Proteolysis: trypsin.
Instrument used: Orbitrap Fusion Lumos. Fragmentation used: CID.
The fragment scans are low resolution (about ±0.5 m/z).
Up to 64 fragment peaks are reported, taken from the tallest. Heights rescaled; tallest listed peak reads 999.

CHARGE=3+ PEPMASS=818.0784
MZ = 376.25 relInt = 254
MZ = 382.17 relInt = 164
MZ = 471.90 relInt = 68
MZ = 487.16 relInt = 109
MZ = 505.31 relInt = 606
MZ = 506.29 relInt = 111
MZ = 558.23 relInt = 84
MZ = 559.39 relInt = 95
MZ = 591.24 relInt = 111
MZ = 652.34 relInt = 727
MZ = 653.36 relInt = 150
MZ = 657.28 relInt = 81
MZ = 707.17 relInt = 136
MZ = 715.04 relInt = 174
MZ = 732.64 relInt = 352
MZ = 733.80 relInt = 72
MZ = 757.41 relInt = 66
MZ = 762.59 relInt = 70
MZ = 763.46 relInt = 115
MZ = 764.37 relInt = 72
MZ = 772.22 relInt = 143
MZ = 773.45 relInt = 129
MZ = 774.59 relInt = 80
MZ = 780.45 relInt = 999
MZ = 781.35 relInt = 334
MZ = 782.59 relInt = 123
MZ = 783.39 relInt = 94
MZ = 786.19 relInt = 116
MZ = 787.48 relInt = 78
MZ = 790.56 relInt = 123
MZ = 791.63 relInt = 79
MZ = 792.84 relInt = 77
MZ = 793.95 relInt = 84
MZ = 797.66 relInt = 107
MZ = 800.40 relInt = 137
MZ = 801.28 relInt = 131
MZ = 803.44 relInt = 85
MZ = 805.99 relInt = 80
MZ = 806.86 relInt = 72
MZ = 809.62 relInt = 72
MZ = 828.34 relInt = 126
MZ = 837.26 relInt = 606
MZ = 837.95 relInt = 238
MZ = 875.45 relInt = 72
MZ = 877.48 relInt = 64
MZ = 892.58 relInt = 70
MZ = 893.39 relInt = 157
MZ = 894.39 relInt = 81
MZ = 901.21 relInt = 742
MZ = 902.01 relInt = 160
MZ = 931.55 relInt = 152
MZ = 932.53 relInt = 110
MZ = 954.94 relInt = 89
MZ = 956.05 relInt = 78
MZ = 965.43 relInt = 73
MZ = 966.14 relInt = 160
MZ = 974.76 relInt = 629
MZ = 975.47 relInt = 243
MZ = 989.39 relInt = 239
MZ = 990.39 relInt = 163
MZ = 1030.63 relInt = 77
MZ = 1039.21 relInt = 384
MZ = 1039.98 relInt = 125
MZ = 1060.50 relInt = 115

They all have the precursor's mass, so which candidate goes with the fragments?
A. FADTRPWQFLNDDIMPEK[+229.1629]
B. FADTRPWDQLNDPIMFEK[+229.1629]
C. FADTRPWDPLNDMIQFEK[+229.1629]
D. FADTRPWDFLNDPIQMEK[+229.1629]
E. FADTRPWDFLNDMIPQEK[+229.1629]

The peptide is FADTRPWDPLNDMIQFEK[+229.1629] (C). Looking at matched b and y ions, we get 10 for A, 13 for B, 16 for C, 11 for D and 9 for E.

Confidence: 99%
Fragment annotation: 780.45 [y4], 901.21 [b15^2], 652.34 [y3], 974.76 [b16^2], 837.26 [b14^2], 505.31 [y2], 1039.21 [b17^2], 732.64 [y10^2], 781.35 [y4 isotope], 376.25 [y1], 989.39 [b8], 715.04 [b12^2], 990.39 [b8 isotope], 893.39 [y5], 931.55 [y13^2], 653.36 [y3 isotope], 1060.50 [y15^2], 506.29 [y2 isotope], 591.24 [b5], 657.28 [b11^2], 894.39 [y5 isotope], 965.43 [b16-H2O^2], 875.45 [y5-H2O]